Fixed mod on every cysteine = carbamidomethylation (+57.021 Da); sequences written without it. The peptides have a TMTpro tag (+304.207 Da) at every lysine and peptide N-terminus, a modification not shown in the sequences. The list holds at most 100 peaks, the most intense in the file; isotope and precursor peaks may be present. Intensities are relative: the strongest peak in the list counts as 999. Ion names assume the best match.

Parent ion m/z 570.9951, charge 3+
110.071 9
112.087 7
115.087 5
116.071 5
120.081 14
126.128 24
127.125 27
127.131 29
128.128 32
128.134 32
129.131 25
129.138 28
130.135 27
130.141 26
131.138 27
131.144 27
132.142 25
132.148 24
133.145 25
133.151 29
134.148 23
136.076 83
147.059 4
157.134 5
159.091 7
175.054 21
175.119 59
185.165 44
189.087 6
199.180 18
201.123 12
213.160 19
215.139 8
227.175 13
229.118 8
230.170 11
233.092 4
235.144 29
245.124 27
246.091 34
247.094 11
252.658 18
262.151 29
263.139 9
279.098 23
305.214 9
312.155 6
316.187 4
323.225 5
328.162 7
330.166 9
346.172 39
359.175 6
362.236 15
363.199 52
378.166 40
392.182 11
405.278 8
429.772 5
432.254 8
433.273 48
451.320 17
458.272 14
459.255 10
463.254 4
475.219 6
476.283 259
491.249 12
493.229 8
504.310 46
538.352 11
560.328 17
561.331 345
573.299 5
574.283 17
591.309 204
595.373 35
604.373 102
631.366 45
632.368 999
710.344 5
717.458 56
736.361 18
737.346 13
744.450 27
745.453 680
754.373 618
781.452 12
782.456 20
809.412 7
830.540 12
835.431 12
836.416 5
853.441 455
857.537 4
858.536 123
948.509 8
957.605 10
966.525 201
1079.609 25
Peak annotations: 175.119 [y1 +R] | 262.151 [y2 +S] | 363.199 [y3 +T] | 476.283 [y4 +I] | 591.309 [y5 +D] | 754.373 [y6 +Y] | 853.441 [y7 +V] | 966.525 [y8 +L] | 1079.609 [y9 +L] | 362.236 [b1 +G] | 433.273 [b2 +A] | 504.310 [b3 +A] | 561.331 [b4 +G] | 632.368 [b5 +A] | 745.453 [b6 +L] | 858.536 [b7 +L] | 957.605 [b8 +V] | 245.124 [y2-NH3] | 346.172 [y3-NH3] | 458.272 [y4-H2O] | 459.255 [y4-NH3] | 573.299 [y5-H2O] | 574.283 [y5-NH3] | 736.361 [y6-H2O] | 737.346 [y6-NH3] | 835.431 [y7-H2O] | 836.416 [y7-NH3] | 948.509 [y8-H2O] | 405.278 [a2] | 604.373 [a5] | 717.458 [a6] | 830.540 [a7] | 185.165 [LV-CO internal] | 189.087 [TS internal] | 199.180 [LL-CO internal] | 201.123 [DI-CO internal] | 213.160 [LV internal] | 215.139 [IT internal] | 227.175 [LL internal] | 229.118 [DI internal] | 235.144 [VY-CO internal] | 263.139 [VY internal] | 279.098 [YD internal] | 312.155 [DIT-H2O internal] | 330.166 [DIT internal] | 378.166 [VYD internal] | 392.182 [YDI internal] | 491.249 [LVYD internal] | 493.229 [YDIT internal] | 112.087 [R-NH3 immonium] | 136.076 [Y immonium] | 305.214 [intact tag] | 126.128 [reporter ion] | 127.125 [reporter ion] | 127.131 [reporter ion] | 128.128 [reporter ion] | 128.134 [reporter ion] | 129.131 [reporter ion] | 129.138 [reporter ion] | 130.135 [reporter ion] | 130.141 [reporter ion] | 131.138 [reporter ion] | 131.144 [reporter ion] | 132.142 [reporter ion] | 132.148 [reporter ion] | 133.145 [reporter ion] | 133.151 [reporter ion] | 134.148 [reporter ion]
Putative peptide: GAAGALLVYDITSR (firm, 99%)
Mods: only the fixed ones
Elemental formula: C70[13C]7H128N18[15N]2O23
Monoisotopic mass: 1709.9637 Da
Error: -0.1 ppm
Matched intensity: 93%
Bonds covered: 13 of 13
Measured neutral mass: 1709.963 Da
Order not shown by the fragments: none

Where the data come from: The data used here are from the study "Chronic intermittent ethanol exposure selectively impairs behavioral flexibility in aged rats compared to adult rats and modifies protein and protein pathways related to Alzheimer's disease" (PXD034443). Species of origin: Rattus norvegicus. Sample details: material: hippocampus; time: young adult (8 weeks old at start); tmt mix: ethanol gavage and water gavage rats; fraction: 9. Proteins were digested with trypsin. These spectra were measured on Q Exactive HF.